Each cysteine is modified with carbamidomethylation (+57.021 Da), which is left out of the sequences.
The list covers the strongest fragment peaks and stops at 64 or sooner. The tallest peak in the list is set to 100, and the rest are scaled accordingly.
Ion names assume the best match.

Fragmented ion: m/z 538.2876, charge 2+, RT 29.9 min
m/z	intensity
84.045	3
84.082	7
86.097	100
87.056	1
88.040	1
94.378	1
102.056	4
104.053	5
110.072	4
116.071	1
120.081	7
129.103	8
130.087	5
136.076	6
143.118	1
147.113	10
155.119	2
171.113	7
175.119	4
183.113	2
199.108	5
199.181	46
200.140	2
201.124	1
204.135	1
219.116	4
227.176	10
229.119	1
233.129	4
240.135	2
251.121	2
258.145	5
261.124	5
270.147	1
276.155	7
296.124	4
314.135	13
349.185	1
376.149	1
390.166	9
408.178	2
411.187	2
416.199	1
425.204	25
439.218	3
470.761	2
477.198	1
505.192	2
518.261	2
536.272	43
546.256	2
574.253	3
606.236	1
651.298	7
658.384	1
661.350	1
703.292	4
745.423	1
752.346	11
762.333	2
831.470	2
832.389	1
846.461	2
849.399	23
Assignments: 147.113 y(1), 276.155 y(2), 439.218 y(3), 536.272 y(4), 651.298 y(5), 752.346 y(6), 849.399 y(7), 425.204 y(7)++, 227.176 b(2), 129.103 y(1)-H2O, 130.087 y(1)-NH3, 258.145 y(2)-H2O, 518.261 y(4)-H2O, 416.199 y(7)-H2O++, 199.181 a(2), 171.113 int(PT-CO), 199.108 int(PT), 233.129 int(PY-CO), 261.124 int(PY), 296.124 int(PTD-H2O), 314.135 int(PTD), 376.149 int(DPY), 390.166 int(PYE), 411.187 int(PTDP), 477.198 int(TDPY), 505.192 int(DPYE), 574.253 int(PTDPY), 703.292 int(PTDPYE), 84.045 imm E-H2O, 84.082 imm K-NH3, 86.097 imm L/I, 88.040 imm D, 102.056 imm E, 136.076 imm Y
Suggested sequence: ILPTDPYEK
Confidence in the match: confident, 99%
Theoretical neutral mass: 1074.5597 Da; Mass error: +0.9 ppm; Explained intensity: 86%; Cleavages seen: 7 of 8; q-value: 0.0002; Neutral mass: 1074.561 Da; Order not shown by the fragments: none

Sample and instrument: The peptides come from proteins digested with trypsin. MS/MS fragmentation: HCD.